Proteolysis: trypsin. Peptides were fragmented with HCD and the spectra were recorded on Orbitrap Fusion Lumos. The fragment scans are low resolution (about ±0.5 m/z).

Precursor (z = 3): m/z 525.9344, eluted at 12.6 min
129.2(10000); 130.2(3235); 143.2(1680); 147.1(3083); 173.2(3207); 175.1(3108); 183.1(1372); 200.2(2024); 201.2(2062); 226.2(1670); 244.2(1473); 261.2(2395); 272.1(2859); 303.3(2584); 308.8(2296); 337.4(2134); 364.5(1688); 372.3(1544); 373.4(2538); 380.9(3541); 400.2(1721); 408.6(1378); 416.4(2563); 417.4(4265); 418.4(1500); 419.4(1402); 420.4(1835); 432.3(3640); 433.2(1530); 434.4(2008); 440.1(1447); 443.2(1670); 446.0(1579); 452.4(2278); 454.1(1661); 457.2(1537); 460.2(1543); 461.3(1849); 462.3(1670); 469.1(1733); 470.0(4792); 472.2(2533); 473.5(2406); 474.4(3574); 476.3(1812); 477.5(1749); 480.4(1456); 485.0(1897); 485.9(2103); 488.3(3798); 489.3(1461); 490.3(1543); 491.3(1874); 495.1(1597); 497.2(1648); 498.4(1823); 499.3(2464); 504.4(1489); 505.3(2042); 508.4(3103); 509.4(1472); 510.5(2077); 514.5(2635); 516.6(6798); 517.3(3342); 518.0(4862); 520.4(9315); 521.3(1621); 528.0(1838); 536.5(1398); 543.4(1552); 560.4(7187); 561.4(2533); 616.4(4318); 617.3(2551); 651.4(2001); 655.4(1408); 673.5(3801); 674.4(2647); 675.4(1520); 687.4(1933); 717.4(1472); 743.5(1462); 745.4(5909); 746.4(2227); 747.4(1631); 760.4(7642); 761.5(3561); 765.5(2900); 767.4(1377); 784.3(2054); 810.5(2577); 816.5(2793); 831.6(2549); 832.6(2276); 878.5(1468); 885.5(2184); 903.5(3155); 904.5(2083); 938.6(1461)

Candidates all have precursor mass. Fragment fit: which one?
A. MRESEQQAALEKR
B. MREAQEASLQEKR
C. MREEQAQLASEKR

Choice B (MREAQEASLQEKR).

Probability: 0.99
What each peak is: {"precursor-H2O(3+)": 520.4, "y6": 760.4, "y4": 560.4, "b6": 745.4, "b5": 616.4, "b3": 417.4, "y5": 673.5, "b4": 488.3, "y3": 432.3, "y6 iso1": 761.5, "y6(2+)": 380.9, "b8": 903.5, "y1": 175.1, "b7": 816.5, "y2": 303.3, "y7(2+)": 416.4, "y7": 831.6, "b6(2+)": 373.4, "y4 iso1": 561.4, "b5(2+)": 308.8, "b8(2+)": 452.4, "b6 iso1": 746.4, "b8-H2O": 885.5, "b8 iso1": 904.5, "y4-NH3": 543.4, "b3 iso1": 418.4, "b4 iso1": 489.3}